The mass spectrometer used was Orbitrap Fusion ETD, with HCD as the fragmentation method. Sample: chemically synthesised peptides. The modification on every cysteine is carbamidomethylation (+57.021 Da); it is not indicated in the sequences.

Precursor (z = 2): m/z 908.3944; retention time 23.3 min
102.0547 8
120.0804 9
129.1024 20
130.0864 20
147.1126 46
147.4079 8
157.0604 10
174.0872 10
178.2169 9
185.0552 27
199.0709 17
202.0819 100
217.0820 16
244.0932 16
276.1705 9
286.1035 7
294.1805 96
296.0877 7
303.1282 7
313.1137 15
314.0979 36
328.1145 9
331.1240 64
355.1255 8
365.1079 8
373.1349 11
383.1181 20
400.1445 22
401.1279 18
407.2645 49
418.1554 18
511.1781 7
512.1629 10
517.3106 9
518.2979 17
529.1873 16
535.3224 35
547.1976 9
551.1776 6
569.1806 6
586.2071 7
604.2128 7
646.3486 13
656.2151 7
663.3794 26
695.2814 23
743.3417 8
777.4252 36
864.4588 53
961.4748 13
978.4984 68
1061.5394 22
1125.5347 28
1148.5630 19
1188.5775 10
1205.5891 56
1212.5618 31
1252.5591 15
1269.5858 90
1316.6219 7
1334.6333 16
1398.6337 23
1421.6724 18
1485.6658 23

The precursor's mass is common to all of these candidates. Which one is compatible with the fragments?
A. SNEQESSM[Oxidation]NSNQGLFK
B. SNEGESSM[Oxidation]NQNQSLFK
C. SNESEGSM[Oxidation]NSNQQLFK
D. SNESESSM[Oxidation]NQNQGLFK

C

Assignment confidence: confident
Peak identities:
- 202.0819: b2
- 294.1805: y2
- 1269.5858: y11
- 978.4984: y8
- 331.1240: b3
- 1205.5891: y11-CH4SO
- 864.4588: y7
- 407.2645: y3
- 147.1126: y1
- 777.4252: y6
- 314.0979: b3-NH3
- 535.3224: y4
- 1212.5618: y10
- 1125.5347: y9
- 185.0552: b2-NH3
- 663.3794: y5
- 1398.6337: y12
- 1485.6658: y13
- 400.1445: b4-H2O
- 1061.5394: y9-CH4SO
- 130.0864: y1-NH3
- 129.1024: y1-H2O
- 1148.5630: y10-CH4SO
- 418.1554: b4
- 1421.6724: y13-CH4SO
- 401.1279: b4-NH3
- 199.0709: int. ES-H2O
- 518.2979: y4-NH3
- 244.0932: int. NE
- 529.1873: b5-H2O
- 217.0820: int. ES
- 1334.6333: y12-CH4SO
- 1252.5591: y11-NH3
- 313.1137: b3-H2O
- 646.3486: y5-NH3
- 961.4748: y8-NH3
- 174.0872: a2
- 120.0804: Imm-F
- 547.1976: b5
- 276.1705: y2-H2O
- 517.3106: y4-H2O
- 102.0547: Imm-E
- 303.1282: a3
- 586.2071: b6-H2O